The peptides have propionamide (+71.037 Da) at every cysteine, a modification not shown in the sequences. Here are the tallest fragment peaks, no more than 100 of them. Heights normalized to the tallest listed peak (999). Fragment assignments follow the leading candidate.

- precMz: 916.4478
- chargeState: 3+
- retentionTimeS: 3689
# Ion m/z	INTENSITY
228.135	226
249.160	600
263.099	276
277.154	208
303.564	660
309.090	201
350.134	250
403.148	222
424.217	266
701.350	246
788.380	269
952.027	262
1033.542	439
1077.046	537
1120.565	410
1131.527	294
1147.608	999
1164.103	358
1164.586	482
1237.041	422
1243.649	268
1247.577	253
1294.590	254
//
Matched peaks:
701.350: y6
1147.608: y10
1033.542: y18++
1077.046: y19++
1120.565: y20++
1164.103: y21++
263.099: b2
350.134: b3
1243.649: y11-NH3
277.154: int YL
Top candidate: FDSASSSYYLAAHSLPHVINPVESR, probability 90%
Modified residues: none; Molecular formula: C123H183N33O39; Theoretical neutral mass: 2746.3351 Da; Share of listed intensity explained: 48%; Cleavages seen: 8 of 24; Protein match: GPI-anchor transamidase component PIGS (PIGS, Q3SZL5); Protein's organism: Bos taurus; Measured neutral mass: 2746.322 Da

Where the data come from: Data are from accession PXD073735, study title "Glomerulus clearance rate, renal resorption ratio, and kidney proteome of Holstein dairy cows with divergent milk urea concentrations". Sample organism: Bos taurus. The sample: strain: German Holstein; material: kidney cortex and medulla; medium: total mixed ration, 15% crude protein. Enzyme used for proteolysis: trypsin. Which instrument? Q Exactive HF.